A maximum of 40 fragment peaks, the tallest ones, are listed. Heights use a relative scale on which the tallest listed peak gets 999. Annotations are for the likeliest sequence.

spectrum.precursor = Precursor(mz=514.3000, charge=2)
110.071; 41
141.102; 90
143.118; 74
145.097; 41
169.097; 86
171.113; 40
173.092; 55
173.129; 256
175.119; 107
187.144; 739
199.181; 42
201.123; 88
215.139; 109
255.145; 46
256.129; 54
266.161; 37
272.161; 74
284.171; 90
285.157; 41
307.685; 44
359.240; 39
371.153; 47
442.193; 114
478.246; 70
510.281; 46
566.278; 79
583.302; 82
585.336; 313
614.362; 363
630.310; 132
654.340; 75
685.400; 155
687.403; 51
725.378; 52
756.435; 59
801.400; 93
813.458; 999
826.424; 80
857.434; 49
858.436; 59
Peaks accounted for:
y1 +R 175.119
y6 614.362
y6^2 307.685
y7 +A 685.400
y8 +A 756.435
y9 +G 813.458
b2 +TI 215.139
b3 +G 272.161
a2 187.144
int AP-CO 141.102
int IG-CO 143.118
int TA-CO 145.097
int AP 169.097
int IG 171.113
int TA 173.092
int VT-CO 173.129
int VT 201.123
Matches:
1. TIGAAPVTAAR (99%)
Modifications: none | Calculated mass: 1026.5822 Da | Explained intensity: 66% | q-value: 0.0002 | Residues the ladder does not order: T1-I2, P6-A10

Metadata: The sample was prepared from Moorella thermoacetica ATCC 39073. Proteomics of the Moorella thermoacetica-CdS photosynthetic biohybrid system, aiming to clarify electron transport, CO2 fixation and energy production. Experimental condition: strain: ATCC 39073. Digested with trypsin. The instrument was Orbitrap Fusion Lumos, and the fragmentation method was HCD.